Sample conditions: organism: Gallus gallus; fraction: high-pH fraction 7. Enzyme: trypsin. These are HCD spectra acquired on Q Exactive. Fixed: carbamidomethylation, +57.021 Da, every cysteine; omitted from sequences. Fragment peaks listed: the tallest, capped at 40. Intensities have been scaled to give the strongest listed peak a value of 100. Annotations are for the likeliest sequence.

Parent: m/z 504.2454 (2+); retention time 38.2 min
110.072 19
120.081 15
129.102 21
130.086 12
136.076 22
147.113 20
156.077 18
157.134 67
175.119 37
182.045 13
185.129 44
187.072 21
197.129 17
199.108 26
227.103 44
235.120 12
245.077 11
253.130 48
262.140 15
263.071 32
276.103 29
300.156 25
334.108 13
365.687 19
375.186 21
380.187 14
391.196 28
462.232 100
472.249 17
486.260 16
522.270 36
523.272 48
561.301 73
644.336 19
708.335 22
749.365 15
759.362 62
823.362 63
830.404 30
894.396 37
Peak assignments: y1 = 175.12; y3 = 391.20; y4 = 462.23; y5 = 561.30; y6 = 708.34; y7 = 823.36; y8 = 894.40; b2 = 185.13; b3 = 300.16; y6-CH4SO = 644.34; y7-CH4SO = 759.36; y8-CH4SO = 830.40; a2 = 157.13; precursor-CH4SO++ = 472.25; internal AD = 187.07; internal DM[Oxidation] = 263.07; internal ADM[Oxidation] = 334.11
Proposed peptides:
- LADM[Oxidation]VASER (prob. 0.99)
Elemental formula: C40H70N12O16S; Theoretical neutral mass: 1006.4753 Da; Precursor error: +0.9 ppm; Share of listed intensity explained: 57%; Cleavages seen: 7 of 8; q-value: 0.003; Organism: Gallus gallus; Order taken from the database: S7-E8